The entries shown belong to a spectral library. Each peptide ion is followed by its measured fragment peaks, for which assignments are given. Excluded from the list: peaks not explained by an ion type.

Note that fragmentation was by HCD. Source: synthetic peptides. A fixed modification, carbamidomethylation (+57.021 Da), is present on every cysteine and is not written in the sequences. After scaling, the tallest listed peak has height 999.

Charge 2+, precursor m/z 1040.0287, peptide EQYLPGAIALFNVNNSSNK
#1 {129.066, 151} (internal GA)
#2 {129.102, 39} (y1-H2O)
#3 {136.076, 724} (immonium Y)
#4 {155.081, 97} (internal PG)
#5 {185.129, 29} (internal AI)
#6 {214.118, 34} (internal NV)
#7 {226.118, 358} (internal PGA)
#8 {229.094, 37} (internal NN)
#9 {230.114, 33} (a2)
#10 {240.098, 629} (b2-H2O)
#11 {241.079, 97} (b2-NH3)
#12 {243.146, 26} (y2-H2O)
#13 {244.129, 32} (y2-NH3)
#14 {258.108, 999} (b2)
#15 {261.156, 71} (y2)
#16 {262.118, 48} (internal FN)
#17 {292.129, 25} (internal QY)
#18 {313.187, 24} (internal GAIA)
#19 {339.202, 197} (internal LPGA)
#20 {348.187, 54} (y3)
#21 {361.185, 27} (internal FNV)
#22 {403.160, 376} (b3-H2O)
#23 {410.239, 255} (internal PGAIA)
#24 {421.171, 303} (b3)
#25 {435.219, 89} (y4)
#26 {523.323, 133} (internal PGAIAL)
#27 {532.231, 33} (y5-NH3)
#28 {549.263, 80} (y5)
#29 {646.282, 73} (y6-NH3)
#30 {663.305, 200} (y6)
#31 {745.348, 29} (y7-NH3)
#32 {762.376, 96} (y7)
#33 {859.387, 49} (y8-NH3)
#34 {876.416, 144} (y8)
#35 {1006.463, 41} (y9-NH3)
#36 {1023.483, 125} (y9)
#37 {1136.567, 85} (y10)
#38 {1190.577, 24} (y11-NH3)
#39 {1207.607, 102} (y11)
#40 {1528.786, 39} (y15-NH3)
#41 {1545.807, 123} (y15)
Estimated confidence: firm